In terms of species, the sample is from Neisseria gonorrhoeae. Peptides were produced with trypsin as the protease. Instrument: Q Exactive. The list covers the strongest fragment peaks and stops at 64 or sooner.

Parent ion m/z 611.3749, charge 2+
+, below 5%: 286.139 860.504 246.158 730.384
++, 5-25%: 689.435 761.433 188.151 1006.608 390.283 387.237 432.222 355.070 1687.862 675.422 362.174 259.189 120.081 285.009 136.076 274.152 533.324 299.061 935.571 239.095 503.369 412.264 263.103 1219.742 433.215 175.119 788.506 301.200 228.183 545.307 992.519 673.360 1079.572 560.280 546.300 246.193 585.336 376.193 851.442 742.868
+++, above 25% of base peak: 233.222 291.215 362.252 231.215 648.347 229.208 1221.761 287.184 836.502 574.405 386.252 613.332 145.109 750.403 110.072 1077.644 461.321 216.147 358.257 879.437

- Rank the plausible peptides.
  (+144.10)-AAVFDLVAK(+144.10) - 99%

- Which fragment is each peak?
  291.22 (y1), 362.25 (y2), 648.35 (b5), 287.18 (b2), 836.50 (y6), 574.41 (y4), 386.25 (b3), 145.11 (cleaved tag), 461.32 (y3), 216.15 (b1), 358.26 (a3), 689.44 (y5), 761.43 (b6), 188.15 (a1), 1006.61 (y8), 362.17 (internal VFD), 259.19 (a2), 120.08 (immonium F), 533.32 (b4), 935.57 (y7), 263.10 (internal FD), 860.50 (b7)

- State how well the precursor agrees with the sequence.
  With a calculated m/z of 611.3759, the error comes to -1.6 ppm.

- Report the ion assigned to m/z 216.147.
  m/z 216.147: b1, the first residue (A), charge 1+.

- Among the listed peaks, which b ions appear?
  b1, b2, b3, b4, b5, b6 and b7.